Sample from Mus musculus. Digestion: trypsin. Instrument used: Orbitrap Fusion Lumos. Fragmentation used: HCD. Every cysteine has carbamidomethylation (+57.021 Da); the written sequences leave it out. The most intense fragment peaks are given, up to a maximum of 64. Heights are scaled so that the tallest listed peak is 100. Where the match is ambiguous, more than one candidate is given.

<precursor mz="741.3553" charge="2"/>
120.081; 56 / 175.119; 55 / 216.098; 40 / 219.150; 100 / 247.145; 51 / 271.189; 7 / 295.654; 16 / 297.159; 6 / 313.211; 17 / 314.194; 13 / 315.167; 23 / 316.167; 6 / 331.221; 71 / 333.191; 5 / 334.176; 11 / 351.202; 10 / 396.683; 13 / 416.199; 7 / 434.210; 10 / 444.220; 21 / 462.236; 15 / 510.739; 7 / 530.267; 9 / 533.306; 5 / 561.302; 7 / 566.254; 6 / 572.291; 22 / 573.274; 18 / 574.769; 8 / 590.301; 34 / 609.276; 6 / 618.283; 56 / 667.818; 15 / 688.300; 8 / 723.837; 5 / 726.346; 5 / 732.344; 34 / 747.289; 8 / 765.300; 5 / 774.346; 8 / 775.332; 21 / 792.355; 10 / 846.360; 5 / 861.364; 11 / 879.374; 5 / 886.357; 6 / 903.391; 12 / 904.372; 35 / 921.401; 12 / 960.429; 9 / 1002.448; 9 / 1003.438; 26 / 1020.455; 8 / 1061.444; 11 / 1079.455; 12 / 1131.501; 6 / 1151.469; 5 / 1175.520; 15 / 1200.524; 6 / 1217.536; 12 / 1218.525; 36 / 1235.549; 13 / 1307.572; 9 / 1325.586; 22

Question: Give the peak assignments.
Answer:
m/z 175.12: y1+
m/z 331.22: y2+
m/z 590.30: y5+
m/z 792.36: y7+
m/z 396.68: y7++
m/z 921.40: y8+
m/z 510.74: y9++
m/z 574.77: y10++
m/z 1235.55: y11+
m/z 618.28: y11++
m/z 667.82: y12++
m/z 247.15: b2+
m/z 334.18: b3+
m/z 462.24: b4+
m/z 561.30: b5+
m/z 1307.57: b12+
m/z 313.21: y2-H2O+
m/z 314.19: y2-NH3+
m/z 572.29: y5-H2O+
m/z 573.27: y5-NH3+
m/z 688.30: y6-NH3+
m/z 774.35: y7-H2O+
m/z 775.33: y7-NH3+
m/z 903.39: y8-H2O+
m/z 904.37: y8-NH3+
m/z 1002.45: y9-H2O+
m/z 1003.44: y9-NH3+
m/z 1131.50: y10-NH3+
m/z 566.25: y10-NH3++
m/z 1218.53: y11-NH3+
m/z 609.28: y11-H2O++
m/z 316.17: b3-H2O+
m/z 444.22: b4-H2O+
m/z 219.15: a2+
m/z 533.31: a5+
m/z 732.34: precursor-H2O++
m/z 216.10: internal SQ
m/z 315.17: internal VSQ
m/z 120.08: immonium F

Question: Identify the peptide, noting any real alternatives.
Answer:
  FVSQVESDSGDRR (very high)

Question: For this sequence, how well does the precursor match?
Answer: Theoretical m/z 741.3526; mass error +3.7 ppm.

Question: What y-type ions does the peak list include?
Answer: y1, y2, y5, y7, y8, y9, y10, y11 and y12.